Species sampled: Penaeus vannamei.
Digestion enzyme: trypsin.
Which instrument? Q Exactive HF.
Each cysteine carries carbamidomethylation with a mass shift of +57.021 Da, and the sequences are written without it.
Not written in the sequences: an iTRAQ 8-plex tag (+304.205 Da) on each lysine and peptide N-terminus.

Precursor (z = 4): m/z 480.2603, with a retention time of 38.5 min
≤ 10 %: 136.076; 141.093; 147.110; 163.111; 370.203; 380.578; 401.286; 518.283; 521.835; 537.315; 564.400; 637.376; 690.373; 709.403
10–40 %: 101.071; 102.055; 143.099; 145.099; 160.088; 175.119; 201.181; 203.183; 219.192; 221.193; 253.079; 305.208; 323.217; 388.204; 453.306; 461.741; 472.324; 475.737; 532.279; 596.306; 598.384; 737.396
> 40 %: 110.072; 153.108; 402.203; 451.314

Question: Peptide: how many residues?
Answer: The peptide has 10 residues.

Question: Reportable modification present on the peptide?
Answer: Yes. To report: oxidation on M1 and deamidation on N3.

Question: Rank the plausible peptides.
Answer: M(+15.99)VN(+0.98)HFIQEFK (prob. 90%)

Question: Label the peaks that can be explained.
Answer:
451.314 y1 +K
598.384 y2 +F
402.203 b4(2+)
475.737 b5(2+) +F
532.279 b6(2+) +I
596.306 b7(2+) +Q
101.071 Q immonium
102.055 E immonium
110.072 H immonium

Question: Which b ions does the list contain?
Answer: b4, b5, b6 and b7.

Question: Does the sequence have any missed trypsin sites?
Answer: None.